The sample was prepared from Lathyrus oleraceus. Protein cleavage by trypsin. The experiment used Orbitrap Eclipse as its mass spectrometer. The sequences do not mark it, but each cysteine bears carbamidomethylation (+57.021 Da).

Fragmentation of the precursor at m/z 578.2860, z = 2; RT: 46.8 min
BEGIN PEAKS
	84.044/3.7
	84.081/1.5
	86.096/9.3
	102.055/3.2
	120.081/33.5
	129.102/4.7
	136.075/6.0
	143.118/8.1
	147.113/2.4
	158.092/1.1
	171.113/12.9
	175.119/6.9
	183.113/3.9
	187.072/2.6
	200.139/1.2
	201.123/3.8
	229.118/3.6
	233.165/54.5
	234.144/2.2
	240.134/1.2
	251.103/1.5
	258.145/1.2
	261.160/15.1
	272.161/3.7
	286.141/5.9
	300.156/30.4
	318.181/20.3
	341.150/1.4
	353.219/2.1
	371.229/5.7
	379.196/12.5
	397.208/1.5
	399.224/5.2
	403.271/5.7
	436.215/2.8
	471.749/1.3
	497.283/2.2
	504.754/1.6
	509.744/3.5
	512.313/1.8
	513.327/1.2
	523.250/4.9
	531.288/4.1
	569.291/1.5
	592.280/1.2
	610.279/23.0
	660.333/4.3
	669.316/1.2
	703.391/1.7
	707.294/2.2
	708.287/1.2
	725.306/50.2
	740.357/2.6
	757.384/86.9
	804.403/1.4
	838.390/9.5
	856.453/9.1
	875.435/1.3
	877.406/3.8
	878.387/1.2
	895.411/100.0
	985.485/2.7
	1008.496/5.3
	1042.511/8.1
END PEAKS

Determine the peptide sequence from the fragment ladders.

For the precursor at m/z 578.2860 in charge state 2+, the neutral mass is 1154.557 Da.

In the y series, reading runs from the C-terminus and begins at water plus a proton (19.018):
y1 175.119: +156.101 = R
y? 436.215: +261.096 = maybe C(+57.02) + T, or F + N, or M(+15.99) + N; order not shown
y? 523.250: +87.035 = S
y? 610.279: +87.029 = S
y? 725.306: +115.027 = D
y? 838.390: +113.084 = L/I
y? 895.411: +57.021 = G
y? 1008.496: +113.085 = L/I
Remaining mass between the last y ion and MH+: 147.07 = F

From the N-terminus, the b series, with one proton (1.007) as its origin:
b2 261.160: +260.153 = maybe F + L/I; order not shown
b3 318.181: +57.021 = G

Putting the steps together: FLGLDSS<261.096>R. This is not a full sequence. Each L may be isoleucine.

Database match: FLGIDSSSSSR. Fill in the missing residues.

- SSS: calculated 261.096, observed 261.096
Peptide mass: 1154.557 Da (calculated).

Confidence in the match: 99%
Fragment matches: y1 at 175.119, y4 at 436.215, y5 at 523.250, y6 at 610.279, y7 at 725.306, y8 at 838.390, y9 at 895.411, y10 at 1008.496, y10^2 at 504.754, b2 at 261.160, b3 at 318.181, y1-NH3 at 158.092, y7-H2O at 707.294, y9-H2O at 877.406, y9-NH3 at 878.387, a2 at 233.165, internal LG-CO at 143.118, internal LG at 171.113, internal ID-CO at 201.123, internal ID at 229.118, internal GID at 286.141, internal LGID at 399.224, immonium L/I at 86.096, immonium F at 120.081